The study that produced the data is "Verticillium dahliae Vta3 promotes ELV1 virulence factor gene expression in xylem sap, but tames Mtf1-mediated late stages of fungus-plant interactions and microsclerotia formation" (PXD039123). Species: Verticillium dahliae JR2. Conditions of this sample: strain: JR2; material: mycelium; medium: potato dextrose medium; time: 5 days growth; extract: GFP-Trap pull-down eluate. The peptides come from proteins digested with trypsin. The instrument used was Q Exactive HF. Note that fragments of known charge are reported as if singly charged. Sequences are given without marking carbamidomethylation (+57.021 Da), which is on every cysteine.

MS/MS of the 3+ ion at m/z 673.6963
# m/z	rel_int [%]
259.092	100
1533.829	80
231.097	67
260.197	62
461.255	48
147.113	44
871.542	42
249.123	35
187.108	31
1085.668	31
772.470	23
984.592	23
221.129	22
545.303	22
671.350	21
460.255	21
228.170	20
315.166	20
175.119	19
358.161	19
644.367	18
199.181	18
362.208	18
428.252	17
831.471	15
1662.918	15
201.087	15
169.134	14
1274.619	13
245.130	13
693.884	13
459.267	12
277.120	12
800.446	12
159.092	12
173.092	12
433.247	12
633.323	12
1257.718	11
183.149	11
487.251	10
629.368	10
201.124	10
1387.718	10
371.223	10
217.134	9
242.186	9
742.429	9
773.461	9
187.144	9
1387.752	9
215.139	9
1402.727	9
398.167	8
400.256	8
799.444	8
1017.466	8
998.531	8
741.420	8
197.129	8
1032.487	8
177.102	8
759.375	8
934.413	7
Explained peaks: no assignments
Sequence: no confident match
Observed mass: 2018.067 Da